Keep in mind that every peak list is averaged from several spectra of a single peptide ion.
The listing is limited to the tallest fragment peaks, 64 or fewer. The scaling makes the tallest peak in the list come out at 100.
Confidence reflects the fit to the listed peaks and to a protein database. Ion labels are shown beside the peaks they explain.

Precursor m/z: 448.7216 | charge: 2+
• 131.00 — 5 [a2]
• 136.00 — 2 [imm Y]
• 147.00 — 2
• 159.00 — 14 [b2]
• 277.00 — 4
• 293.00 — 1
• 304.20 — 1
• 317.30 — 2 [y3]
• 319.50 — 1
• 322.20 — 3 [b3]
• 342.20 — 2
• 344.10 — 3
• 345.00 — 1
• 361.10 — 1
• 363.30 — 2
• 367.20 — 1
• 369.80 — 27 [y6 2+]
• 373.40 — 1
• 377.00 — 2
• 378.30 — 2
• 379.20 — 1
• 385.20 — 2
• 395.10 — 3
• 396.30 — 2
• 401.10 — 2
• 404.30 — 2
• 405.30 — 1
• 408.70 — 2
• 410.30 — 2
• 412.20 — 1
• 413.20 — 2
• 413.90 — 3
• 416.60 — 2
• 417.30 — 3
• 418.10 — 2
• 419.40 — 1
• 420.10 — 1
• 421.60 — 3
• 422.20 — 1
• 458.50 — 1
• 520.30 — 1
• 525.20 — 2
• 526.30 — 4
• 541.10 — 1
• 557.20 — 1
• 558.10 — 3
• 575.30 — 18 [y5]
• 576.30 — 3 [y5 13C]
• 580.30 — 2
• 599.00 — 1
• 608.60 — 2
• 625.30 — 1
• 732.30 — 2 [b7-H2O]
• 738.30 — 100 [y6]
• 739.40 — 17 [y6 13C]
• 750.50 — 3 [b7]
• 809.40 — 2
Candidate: SAYEEGLK (confidence 0.98)
Elemental formula: C39H61N9O15
Calculated mass: 895.4287 Da

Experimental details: Sample origin: Schizosaccharomyces pombe. These are CID spectra. Fragments were measured at unit resolution, so match them within 0.5 m/z.